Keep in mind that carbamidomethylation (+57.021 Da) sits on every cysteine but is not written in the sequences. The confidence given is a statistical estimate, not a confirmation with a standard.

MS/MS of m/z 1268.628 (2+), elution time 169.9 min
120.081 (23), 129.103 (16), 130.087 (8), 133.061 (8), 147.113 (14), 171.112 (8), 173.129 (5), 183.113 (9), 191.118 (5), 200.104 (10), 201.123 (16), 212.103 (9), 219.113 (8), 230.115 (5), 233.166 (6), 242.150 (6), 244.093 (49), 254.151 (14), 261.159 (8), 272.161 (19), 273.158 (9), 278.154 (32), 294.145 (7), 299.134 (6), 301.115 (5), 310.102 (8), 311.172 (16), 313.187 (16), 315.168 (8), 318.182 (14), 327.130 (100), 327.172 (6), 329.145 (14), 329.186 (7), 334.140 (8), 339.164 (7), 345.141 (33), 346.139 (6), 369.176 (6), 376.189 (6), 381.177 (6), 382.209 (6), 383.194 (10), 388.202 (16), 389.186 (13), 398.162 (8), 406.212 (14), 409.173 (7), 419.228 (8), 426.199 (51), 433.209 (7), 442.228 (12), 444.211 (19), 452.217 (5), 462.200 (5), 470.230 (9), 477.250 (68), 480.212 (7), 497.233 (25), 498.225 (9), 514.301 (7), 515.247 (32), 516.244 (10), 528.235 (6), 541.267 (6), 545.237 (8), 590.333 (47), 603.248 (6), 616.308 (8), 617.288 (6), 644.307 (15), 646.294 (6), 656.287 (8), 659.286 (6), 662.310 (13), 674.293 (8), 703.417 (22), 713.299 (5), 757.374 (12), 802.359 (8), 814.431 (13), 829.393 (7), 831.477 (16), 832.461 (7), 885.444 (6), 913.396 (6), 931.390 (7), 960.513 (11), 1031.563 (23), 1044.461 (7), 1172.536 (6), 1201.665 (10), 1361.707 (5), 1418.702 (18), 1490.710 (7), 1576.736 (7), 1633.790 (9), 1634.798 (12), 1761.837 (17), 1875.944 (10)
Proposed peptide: DQTVAFLGAGSAGCGIAEQIIAQMK - 0.99
Theoretical neutral mass: 2535.2461 Da
Matched intensity: 71%
Observed mass: 2535.241 Da
What each peak is: 120.081: imm(F), 129.103: y1-H2O, 130.087: y1-NH3, 147.113: y1, 171.112: int. VA, 173.129: int. TV-CO, 183.113: int. TV-H2O, 191.118: int. AF-CO, 200.104: int. AQ, 201.123: int. TV, 212.103: int. QT-H2O, 219.113: int. AF, 230.115: int. QT, 233.166: int. FL-CO, 242.150: int. QI, 244.093: b2, 254.151: int. TVA-H2O, 261.159: int. FL, 272.161: int. TVA, 278.154: y2, 313.187: int. IAQ, 318.182: int. VAF, 327.130: b3-H2O, 329.145: int. AEQ, 345.141: b3, 388.202: y3-H2O, 389.186: y3-NH3, 406.212: y3, 419.228: int. TVAF, 426.199: b4-H2O, 442.228: int. IAEQ, 444.211: b4, 477.250: y4, 497.233: b5-H2O, 498.225: b5-NH3, 515.247: b5, 590.333: y5, 644.307: b6-H2O, 662.310: b6, 703.417: y6, 831.477: y7, 885.444: b9-H2O, 960.513: y8, 1031.563: y9, 1201.665: y11, 1361.707: y12, 1418.702: y13, 1576.736: b17, 1633.790: y16, 1634.798: y16 M+1

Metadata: The study covers Candida albicans and Proteus mirabilis HI4320. Sample details: strain: HI4320; medium: KBM cell culture medium; treatment: none (unconditioned medium); time: 5 h. Cleaved with trypsin. The experiment used Q Exactive HF as its mass spectrometer.